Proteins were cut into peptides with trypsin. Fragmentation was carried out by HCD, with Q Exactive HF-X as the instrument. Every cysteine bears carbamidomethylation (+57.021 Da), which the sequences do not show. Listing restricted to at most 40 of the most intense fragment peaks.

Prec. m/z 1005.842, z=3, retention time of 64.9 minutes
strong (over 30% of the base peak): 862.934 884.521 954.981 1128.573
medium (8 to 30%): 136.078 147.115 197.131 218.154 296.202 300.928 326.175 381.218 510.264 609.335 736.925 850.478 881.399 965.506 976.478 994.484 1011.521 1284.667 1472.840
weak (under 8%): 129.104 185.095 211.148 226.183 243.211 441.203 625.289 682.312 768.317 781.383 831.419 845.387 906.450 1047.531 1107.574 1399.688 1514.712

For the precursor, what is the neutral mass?
3014.504 Da, where the mass equals 3 times (m/z − 1.00728).

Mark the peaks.
ion	m/z
y(1)-18	129.104
imm(Y)	136.078
y(1)	147.115
int PS	185.095
int IP	211.148
y(2)	218.154
int PLD	326.175
y(3)	381.218
int PLDD	441.203
y(4)	510.264
y(5)	609.335
int PSPLDD	625.289
b(7)	768.317
y(7)	850.478
y(15)^2	862.934
b(8)	881.399
y(16)^2	906.450
y(17)^2	954.981
y(8)	965.506
b(9)-18	976.478
b(9)	994.484
y(18)^2	1011.521
b(10)	1107.574
y(9)	1128.573
y(11)	1284.667
y(12)	1399.688
y(13)	1514.712

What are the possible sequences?
- YADTSTELIIPSPLDDGVYDQIVEYAK (confidence 99%)

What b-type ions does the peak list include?
b7, b8, b9 and b10.